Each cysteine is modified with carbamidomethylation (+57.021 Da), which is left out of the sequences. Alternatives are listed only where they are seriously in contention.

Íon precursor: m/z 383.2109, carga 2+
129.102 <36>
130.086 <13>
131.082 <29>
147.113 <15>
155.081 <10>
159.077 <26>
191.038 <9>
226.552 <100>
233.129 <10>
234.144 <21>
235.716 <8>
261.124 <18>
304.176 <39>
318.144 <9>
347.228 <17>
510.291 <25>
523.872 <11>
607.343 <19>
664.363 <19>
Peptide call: TGPYLSK, confident
Elemental formula: C35H56N8O11 | Calculated monoisotopic mass: 764.4069 Da | Backbone bonds with an ion: 6 of 6
Marked peaks:
y5++: 304.176
y1-H2O+: 129.102
a2+: 131.082
b2+: 159.077
y4+: 510.291
y2+: 234.144
y6+: 664.363
y5+: 607.343
int. PY: 261.124
y3+: 347.228
y1+: 147.113
y1-NH3+: 130.086
int. GP: 155.081
int. PY-CO: 233.129
int. GPY: 318.144

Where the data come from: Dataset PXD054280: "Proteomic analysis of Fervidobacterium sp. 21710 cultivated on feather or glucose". The sample: organism: Fervidobacterium sp; strain: DSM 21710; genome: CP126500. Peptides were generated by digestion with trypsin. Run on Orbitrap Exploris 480.